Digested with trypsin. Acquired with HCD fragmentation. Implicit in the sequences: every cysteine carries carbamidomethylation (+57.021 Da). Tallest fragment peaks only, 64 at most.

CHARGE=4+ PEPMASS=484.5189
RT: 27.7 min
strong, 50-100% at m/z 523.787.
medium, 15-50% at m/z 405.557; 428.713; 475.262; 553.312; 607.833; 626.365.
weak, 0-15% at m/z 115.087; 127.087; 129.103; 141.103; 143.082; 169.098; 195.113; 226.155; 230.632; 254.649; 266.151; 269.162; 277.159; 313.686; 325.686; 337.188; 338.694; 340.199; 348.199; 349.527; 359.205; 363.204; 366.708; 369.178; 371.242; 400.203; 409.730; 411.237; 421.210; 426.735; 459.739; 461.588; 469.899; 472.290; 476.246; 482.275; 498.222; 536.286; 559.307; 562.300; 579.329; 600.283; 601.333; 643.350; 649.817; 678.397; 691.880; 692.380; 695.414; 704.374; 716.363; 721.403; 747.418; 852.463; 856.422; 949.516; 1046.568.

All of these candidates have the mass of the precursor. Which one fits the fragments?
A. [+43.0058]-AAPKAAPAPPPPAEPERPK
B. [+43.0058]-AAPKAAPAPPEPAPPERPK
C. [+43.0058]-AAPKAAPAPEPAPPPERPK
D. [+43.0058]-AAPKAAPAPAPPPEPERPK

[+43.0058]-AAPKAAPAPAPPPEPERPK, labeled D.

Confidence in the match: 99%
Fragment ions: 115.087 AA-CO internal | 129.103 y1-H2O | 141.103 AP-CO internal | 143.082 AA internal | 169.098 AP internal | 195.113 PP internal | 226.155 y2-H2O | 266.151 PAP internal | 277.159 b6++ | 313.686 y5++ | 325.686 b7++ | 337.188 APAP internal | 349.527 y9+++ | 363.204 PAPP internal | 405.557 y11+++ | 409.730 b9++ | 411.237 b4 | 421.210 PPPE internal | 426.735 y7++ | 461.588 y13+++ | 475.262 y8++ | 482.275 b5 | 523.787 y9++ | 536.286 b6-NH3 | 553.312 b6 | 559.307 y10++ | 607.833 y11++ | 626.365 y5 | 643.350 y12++ | 691.880 y13++ | 692.380 y13++ 13C | 704.374 b8-NH3 | 721.403 b8 | 852.463 y7 | 949.516 y8 | 1046.568 y9